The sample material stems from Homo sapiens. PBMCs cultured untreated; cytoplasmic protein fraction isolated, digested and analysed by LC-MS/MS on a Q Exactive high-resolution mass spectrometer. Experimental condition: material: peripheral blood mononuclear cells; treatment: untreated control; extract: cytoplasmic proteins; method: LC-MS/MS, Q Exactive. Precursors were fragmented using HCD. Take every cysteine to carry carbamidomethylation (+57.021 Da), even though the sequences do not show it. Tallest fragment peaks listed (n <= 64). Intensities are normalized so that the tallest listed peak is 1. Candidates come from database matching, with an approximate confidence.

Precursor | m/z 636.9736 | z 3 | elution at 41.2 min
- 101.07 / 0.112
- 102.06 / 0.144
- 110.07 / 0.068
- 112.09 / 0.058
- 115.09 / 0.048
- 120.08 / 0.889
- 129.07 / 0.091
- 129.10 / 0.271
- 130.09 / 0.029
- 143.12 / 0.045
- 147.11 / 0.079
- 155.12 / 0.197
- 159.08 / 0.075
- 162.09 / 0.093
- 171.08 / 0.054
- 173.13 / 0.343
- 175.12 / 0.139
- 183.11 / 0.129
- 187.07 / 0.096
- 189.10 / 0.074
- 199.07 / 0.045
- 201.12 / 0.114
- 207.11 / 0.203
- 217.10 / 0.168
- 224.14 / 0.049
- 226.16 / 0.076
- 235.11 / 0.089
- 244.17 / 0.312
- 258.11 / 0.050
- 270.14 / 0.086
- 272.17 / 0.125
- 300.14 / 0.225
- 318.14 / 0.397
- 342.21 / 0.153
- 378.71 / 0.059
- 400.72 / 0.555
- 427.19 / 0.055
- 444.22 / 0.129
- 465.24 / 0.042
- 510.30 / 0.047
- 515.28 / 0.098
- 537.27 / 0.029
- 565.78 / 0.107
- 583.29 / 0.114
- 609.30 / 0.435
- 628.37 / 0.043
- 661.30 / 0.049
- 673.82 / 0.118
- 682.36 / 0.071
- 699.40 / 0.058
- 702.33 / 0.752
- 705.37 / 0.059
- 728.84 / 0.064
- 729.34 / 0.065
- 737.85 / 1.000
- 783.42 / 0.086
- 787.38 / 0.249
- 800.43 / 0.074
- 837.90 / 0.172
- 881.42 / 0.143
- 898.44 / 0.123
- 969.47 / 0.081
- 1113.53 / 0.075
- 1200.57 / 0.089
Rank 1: FSTVAGESGSADTVRDPRG, 99%
Formula: C78H125N25O31 | Theoretical neutral mass: 1907.8973 Da | Mass error: +0.9 ppm | Explained intensity: 74% | Cleavages seen: 11 of 18 | Protein match: Catalase (CAT, P04040) | Order not fixed by the main ion series: S10-D12, T13-R15, D16-G19
Peak labels: y4 (444.22); y7 (800.43); y7++ (400.72); y10++ (537.27); y11++ (565.78); y12++ (609.30); y13++ (673.82); y14++ (702.33); y15++ (737.85); y16++ (787.38); y17++ (837.90); y18++ (881.42); b2 (235.11); y4-NH3 (427.19); y5-NH3 (583.29); y6-NH3 (682.36); y7-NH3 (783.42); y8-NH3 (898.44); y9-NH3 (969.47); y11-NH3 (1113.53); y12-NH3 (1200.57); y15-H2O++ (728.84); y15-NH3++ (729.34); b2-H2O (217.10); b3-H2O (318.14); a2 (207.11); int(AG-CO) (101.07); int(AG) (129.07); int(SA) (159.08); int(TV-CO) (173.13); int(TV-H2O) (183.11); int(GE) (187.07); int(TV) (201.12); int(AGE) (258.11); imm. E (102.06); imm. R-NH3 (112.09); imm. F (120.08)